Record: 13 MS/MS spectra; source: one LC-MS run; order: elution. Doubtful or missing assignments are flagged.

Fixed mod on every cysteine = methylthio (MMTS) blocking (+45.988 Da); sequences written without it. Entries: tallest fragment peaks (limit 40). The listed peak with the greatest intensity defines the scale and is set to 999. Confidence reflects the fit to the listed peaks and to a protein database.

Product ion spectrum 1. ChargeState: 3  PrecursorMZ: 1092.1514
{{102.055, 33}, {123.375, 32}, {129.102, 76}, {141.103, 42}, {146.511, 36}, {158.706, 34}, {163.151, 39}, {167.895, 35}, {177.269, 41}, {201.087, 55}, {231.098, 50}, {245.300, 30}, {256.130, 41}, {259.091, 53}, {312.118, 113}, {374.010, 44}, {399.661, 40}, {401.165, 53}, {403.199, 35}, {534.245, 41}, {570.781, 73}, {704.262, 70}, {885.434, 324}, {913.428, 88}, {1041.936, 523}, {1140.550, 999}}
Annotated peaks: 885.434 (y9), 1140.550 (y12), 570.781 (y12++), 259.091 (b2), 401.165 (b4), 704.262 (b7), 129.102 (y1-H2O), 312.118 (b3-H2O), 102.055 (a1), 231.098 (a2), 201.087 (EA internal), 256.130 (PAS internal)
Best candidate: EEAASSEPASEKEAAEAESTEPASPAEGEASPK picked at isotope +1 - low

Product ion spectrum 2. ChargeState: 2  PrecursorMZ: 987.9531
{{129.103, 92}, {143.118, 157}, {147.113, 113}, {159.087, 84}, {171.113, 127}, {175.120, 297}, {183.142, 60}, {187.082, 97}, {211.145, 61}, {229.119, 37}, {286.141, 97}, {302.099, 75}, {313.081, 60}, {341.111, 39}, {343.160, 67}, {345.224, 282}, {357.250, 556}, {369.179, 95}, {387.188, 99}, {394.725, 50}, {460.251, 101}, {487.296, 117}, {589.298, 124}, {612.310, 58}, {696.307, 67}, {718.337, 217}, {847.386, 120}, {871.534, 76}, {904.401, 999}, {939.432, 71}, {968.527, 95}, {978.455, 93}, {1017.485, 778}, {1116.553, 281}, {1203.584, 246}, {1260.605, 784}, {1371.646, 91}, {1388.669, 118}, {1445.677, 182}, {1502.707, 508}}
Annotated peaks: 175.120 (y1), 345.224 (y3), 460.251 (y4), 589.298 (y5), 718.337 (y6), 847.386 (y7), 904.401 (y8), 1017.485 (y9), 1116.553 (y10), 1203.584 (y11), 1260.605 (y12), 1388.669 (y13), 1445.677 (y14), 1502.707 (y15), 171.113 (b2), 286.141 (b3), 343.160 (b4), 1371.646 (y13-NH3), 143.118 (a2), 978.455 (precursor-H2O++), 229.119 (LD internal), 302.099 (DGE internal)
Best candidate: GLDGEGGQGSVLGEEEDAVR picked at isotope +1 - high
PTMs: none | Calculated mass: 1972.8974 Da

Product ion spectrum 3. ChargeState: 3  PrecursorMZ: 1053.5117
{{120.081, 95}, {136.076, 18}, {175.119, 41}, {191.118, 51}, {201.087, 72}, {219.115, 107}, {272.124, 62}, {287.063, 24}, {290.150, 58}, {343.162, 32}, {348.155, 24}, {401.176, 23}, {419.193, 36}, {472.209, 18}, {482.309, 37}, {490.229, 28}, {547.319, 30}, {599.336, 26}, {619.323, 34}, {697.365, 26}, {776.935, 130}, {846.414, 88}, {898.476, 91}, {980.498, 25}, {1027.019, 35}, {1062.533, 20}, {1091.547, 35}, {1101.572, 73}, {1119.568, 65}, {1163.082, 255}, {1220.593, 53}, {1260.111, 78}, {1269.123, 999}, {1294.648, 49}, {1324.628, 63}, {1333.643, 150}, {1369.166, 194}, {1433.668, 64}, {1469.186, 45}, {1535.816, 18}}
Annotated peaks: 175.119 (y1), 482.309 (y4), 547.319 (y10++), 776.935 (y15++), 898.476 (y18++), 1027.019 (y20++), 1062.533 (y21++), 1119.568 (y23++), 1163.082 (y24++), 1220.593 (y25++), 1269.123 (y26++), 1333.643 (y27++), 1369.166 (y28++), 1433.668 (y29++), 1469.186 (y30++), 219.115 (b2), 290.150 (b3), 419.193 (b4), 490.229 (b5), 1535.816 (y15-NH3), 1260.111 (y26-H2O++), 1324.628 (y27-H2O++), 401.176 (b4-H2O), 191.118 (a2), 201.087 (AE internal), 272.124 (AAE internal), 343.162 (AAEA internal), 120.081 (immonium F)
Best candidate: FAAEAEPDSGGAQEGGEPAFGSPGSLTRPPIR picked at isotope +3 - fairly high
PTMs: none | Calculated mass: 3154.4956 Da

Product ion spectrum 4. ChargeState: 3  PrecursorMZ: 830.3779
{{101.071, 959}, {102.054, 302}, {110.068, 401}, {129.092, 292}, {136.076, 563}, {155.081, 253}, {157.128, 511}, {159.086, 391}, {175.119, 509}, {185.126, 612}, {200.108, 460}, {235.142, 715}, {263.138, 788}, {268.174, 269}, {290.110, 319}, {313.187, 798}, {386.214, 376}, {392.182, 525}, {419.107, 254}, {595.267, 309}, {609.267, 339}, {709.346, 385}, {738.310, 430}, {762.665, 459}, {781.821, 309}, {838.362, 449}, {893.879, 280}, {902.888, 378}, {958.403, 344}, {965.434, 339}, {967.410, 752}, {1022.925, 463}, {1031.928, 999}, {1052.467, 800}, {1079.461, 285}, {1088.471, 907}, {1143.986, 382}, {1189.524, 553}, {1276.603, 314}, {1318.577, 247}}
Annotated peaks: 175.119 (y1), 609.267 (y5), 738.310 (y6), 965.434 (y8), 1052.467 (y9), 1189.524 (y10), 595.267 (y10++), 1318.577 (y11), 781.821 (y13++), 838.362 (y14++), 902.888 (y15++), 967.410 (y16++), 1031.928 (y17++), 1088.471 (y18++), 185.126 (b2), 313.187 (b3), 893.879 (y15-H2O++), 958.403 (y16-H2O++), 1022.925 (y17-H2O++), 1079.461 (y18-H2O++), 1143.986 (y19-NH3++), 101.071 (immonium Q), 102.054 (immonium E)
Best candidate: IAQLEEELDEEHSNIETMSDR picked at isotope +1 - high
PTMs: none | Calculated mass: 2487.1071 Da

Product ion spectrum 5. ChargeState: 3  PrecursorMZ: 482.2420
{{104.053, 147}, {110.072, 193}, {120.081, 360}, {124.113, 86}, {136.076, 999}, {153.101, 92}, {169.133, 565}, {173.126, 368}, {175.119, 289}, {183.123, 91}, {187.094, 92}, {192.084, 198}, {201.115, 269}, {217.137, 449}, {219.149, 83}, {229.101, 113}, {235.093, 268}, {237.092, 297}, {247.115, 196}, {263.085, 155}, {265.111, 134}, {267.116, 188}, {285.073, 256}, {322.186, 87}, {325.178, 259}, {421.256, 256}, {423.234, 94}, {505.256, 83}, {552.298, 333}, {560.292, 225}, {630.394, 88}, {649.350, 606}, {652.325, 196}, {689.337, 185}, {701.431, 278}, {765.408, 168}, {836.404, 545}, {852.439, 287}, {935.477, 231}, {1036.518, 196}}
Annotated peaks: 175.119 (y1), 322.186 (y2), 423.234 (y3), 560.292 (y4), 689.337 (y5), 836.404 (y6), 935.477 (y7), 1036.518 (y8), 217.137 (a2), 104.053 (immonium M), 110.072 (immonium H), 120.081 (immonium F), 136.076 (immonium Y)
Best candidate: IMYTVFEHTFR picked at isotope +1 - high
PTMs: none | Calculated mass: 1442.7017 Da

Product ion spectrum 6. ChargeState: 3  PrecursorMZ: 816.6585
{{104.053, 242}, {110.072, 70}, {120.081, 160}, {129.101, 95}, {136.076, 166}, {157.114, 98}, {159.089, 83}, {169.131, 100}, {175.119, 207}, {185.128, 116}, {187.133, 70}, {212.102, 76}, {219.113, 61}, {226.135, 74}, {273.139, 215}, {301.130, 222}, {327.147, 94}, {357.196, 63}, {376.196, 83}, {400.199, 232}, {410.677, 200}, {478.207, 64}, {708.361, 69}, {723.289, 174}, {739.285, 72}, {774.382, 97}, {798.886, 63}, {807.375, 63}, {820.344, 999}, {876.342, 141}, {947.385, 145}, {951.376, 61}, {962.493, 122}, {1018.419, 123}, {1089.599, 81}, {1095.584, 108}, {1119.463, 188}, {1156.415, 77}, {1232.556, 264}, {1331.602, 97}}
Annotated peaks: 175.119 (y1), 478.207 (y4), 723.289 (y7), 820.344 (y8), 410.677 (y8++), 951.376 (y9), 212.102 (PGG internal), 104.053 (immonium M)
Best candidate: MGPVGSGMSGGMGGMNSMPGGMGMDR picked at isotope +2 - low

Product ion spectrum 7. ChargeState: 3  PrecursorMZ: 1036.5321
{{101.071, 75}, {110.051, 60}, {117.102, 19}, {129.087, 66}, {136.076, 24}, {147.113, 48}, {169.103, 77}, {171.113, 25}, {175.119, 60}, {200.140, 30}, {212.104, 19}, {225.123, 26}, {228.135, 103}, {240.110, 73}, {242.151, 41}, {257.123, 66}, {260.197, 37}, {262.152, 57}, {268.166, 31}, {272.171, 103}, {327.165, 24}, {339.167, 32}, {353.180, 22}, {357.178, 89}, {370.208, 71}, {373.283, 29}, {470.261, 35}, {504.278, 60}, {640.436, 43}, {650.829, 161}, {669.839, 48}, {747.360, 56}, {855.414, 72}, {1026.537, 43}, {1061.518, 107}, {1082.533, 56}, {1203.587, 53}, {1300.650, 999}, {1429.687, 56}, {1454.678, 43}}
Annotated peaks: 175.119 (y1), 262.152 (y2), 504.278 (y4), 747.360 (y6), 1061.518 (y9), 1203.587 (y11), 1300.650 (y12), 650.829 (y12++), 228.135 (b2), 357.178 (b3), 470.261 (b4), 855.414 (b7), 339.167 (b3-H2O), 200.140 (a2), 242.151 (LQ internal), 257.123 (QQ internal), 268.166 (VPA internal), 327.165 (PAAS internal), 370.208 (LQQ internal), 101.071 (immonium Q)
Best candidate: VQELEQQNLQQLQQVPAASQVQDLESR picked at isotope +1 - fairly high
PTMs: none | Calculated mass: 3105.5691 Da

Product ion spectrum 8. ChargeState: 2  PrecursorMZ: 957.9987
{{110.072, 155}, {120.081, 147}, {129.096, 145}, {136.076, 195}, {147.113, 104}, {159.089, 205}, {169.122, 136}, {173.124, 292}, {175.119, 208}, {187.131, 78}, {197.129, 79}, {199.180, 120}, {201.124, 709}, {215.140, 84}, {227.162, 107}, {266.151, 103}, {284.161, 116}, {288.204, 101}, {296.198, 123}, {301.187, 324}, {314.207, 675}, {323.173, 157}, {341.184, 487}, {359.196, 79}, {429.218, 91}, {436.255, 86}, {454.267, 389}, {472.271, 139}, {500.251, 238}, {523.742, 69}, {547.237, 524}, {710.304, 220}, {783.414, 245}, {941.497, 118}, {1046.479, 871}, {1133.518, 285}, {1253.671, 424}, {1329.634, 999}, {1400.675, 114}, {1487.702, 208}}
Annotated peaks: 147.113 (y1), 301.187 (y3), 547.237 (y5), 710.304 (y6), 1046.479 (y10), 523.742 (y10++), 1133.518 (y11), 1329.634 (y13), 1400.675 (y14), 1487.702 (y15), 201.124 (b2), 314.207 (b3), 284.161 (y3-NH3), 296.198 (b3-H2O), 197.129 (PV internal), 266.151 (PPA internal), 500.251 (PPAAY internal), 136.076 (immonium Y)
Best candidate: SLLISAPVSPPAAYPCPGK picked at isotope +1 - high
PTMs: only the fixed ones | Calculated mass: 1912.9791 Da

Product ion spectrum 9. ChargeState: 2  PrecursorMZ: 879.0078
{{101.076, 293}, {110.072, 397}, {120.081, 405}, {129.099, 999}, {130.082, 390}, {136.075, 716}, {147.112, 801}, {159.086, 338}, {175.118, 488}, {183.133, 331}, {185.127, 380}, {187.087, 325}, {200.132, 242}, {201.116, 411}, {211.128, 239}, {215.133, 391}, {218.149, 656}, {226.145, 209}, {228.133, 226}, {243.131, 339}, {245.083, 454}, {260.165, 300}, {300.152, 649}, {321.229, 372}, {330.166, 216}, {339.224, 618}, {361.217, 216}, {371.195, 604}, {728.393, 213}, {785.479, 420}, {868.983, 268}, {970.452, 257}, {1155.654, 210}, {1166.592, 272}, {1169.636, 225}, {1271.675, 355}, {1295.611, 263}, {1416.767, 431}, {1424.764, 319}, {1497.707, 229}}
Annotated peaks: 147.112 (y1), 218.149 (y2), 1416.767 (y13), 1424.764 (b13), 321.229 (b3-H2O), 371.195 (DAIA internal), 136.075 (immonium Y)
Best candidate: KPLPLQVLEYGDAIAK picked at isotope +2 - low

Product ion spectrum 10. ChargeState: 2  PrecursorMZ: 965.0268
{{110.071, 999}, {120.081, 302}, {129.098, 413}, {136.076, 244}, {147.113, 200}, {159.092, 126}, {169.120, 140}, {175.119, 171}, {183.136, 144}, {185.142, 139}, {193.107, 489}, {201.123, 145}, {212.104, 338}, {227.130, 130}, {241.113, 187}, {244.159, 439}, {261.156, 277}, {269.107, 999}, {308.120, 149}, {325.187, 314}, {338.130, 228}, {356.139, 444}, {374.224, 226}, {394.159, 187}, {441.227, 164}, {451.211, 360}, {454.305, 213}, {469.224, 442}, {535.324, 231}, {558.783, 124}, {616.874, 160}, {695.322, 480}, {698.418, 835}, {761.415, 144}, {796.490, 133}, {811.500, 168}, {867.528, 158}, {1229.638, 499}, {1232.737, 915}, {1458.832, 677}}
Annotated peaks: 147.113 (y1), 261.156 (y2), 698.418 (y6), 811.500 (y7), 1232.737 (y11), 616.874 (y11++), 1458.832 (y13), 269.107 (b2), 356.139 (b3), 469.224 (b4), 695.322 (b6), 558.783 (b10++), 1229.638 (b11), 338.130 (b3-H2O), 451.211 (b4-H2O), 241.113 (a2), 441.227 (a4), 201.123 (SL internal), 212.104 (PN internal), 325.187 (PNI internal), 535.324 (PPNIL internal), 110.071 (immonium H)
Best candidate: HMSLPEPPNILPNILNK picked at isotope +2 - high
PTMs: none | Calculated mass: 1926.0397 Da

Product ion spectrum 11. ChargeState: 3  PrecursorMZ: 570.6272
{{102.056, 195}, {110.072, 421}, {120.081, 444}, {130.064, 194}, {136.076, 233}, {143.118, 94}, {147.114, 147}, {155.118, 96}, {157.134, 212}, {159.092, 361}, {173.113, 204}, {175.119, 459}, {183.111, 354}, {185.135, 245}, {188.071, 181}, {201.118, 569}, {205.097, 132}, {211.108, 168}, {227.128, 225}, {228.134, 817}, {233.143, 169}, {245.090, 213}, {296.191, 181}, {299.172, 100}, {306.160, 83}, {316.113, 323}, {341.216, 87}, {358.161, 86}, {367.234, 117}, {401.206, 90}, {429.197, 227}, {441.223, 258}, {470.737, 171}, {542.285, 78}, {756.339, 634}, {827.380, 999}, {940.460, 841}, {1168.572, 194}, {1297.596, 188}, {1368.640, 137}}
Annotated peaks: 175.119 (y1), 441.223 (y3), 756.339 (y5), 827.380 (y6), 940.460 (y7), 470.737 (y7++), 1168.572 (y9), 1297.596 (y10), 1368.640 (y11), 228.134 (b2), 341.216 (b3), 211.108 (b2-NH3), 299.172 (NLA internal), 316.113 (AED internal), 358.161 (EDI internal), 429.197 (LAED internal), 102.056 (immonium E), 110.072 (immonium H), 159.092 (immonium W)
Best candidate: INLAEDILAWEHER picked at isotope +1 - high
PTMs: none | Calculated mass: 1707.8580 Da

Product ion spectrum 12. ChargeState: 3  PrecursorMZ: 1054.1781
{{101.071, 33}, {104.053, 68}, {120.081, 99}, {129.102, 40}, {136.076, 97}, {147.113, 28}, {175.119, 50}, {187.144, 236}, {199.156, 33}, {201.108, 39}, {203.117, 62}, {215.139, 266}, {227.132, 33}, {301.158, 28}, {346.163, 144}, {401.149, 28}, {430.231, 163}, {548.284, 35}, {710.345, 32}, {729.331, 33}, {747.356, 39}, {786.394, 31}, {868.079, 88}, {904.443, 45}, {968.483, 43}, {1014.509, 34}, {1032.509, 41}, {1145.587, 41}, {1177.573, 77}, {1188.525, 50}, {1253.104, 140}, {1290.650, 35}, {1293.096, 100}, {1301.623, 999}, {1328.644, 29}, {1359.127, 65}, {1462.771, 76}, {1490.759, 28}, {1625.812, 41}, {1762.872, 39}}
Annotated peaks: 147.113 (y1), 430.231 (y4), 786.394 (y7), 1014.509 (y9), 1177.573 (y10), 1290.650 (y11), 1490.759 (y13), 710.345 (b6), 129.102 (y1-H2O), 136.076 (immonium Y)
Best candidate: VYGNYLVN[Deamidated]PESGYNVSLLYDLENLPADK - medium or VYGNYLVNPESGYN[Deamidated]VSLLYDLENLPADK - very low

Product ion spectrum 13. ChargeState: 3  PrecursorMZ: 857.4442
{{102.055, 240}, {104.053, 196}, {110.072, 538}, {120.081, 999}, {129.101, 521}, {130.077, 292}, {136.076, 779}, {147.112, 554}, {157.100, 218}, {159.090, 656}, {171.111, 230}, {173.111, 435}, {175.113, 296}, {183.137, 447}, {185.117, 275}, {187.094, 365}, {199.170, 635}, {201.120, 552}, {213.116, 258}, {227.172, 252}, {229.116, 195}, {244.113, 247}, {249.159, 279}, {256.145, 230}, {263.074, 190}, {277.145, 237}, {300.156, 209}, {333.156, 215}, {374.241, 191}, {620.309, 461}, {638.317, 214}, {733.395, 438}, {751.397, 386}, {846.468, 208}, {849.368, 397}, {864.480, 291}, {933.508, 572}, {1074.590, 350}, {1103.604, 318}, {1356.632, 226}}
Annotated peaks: 147.112 (y1), 374.241 (y3), 620.309 (y5), 733.395 (y6), 846.468 (y7), 933.508 (y8), 1103.604 (y10), 300.156 (b3), 129.101 (y1-H2O), 638.317 (b12-H2O++), 102.055 (a1), 104.053 (immonium M), 110.072 (immonium H), 159.090 (immonium W)
Best candidate: EGIVAGHWLENSTAGLSILMDNLK picked at isotope +2 - fairly high
PTMs: none | Calculated mass: 2567.3054 Da

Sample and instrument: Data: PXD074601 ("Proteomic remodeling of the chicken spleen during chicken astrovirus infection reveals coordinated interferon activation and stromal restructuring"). Organism of origin: Gallus gallus. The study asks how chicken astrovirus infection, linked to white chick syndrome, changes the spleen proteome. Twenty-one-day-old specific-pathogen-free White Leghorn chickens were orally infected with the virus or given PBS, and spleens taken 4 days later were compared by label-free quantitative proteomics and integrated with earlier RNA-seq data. Spleen homogenized in SDS buffer, FASP digestion with trypsin/LysC after TCEP reduction and MMTS alkylation; nanoAcquity UPLC RP-18 160 min gradient, Q Exactive, data-dependent top-12 MS/MS, label-free quantification. Sample conditions: strain: specific-pathogen-free White Leghorn; material: spleen; time: 4 days post-infection. The protease used was trypsin. The mass spectrometer used for acquisition was Q Exactive.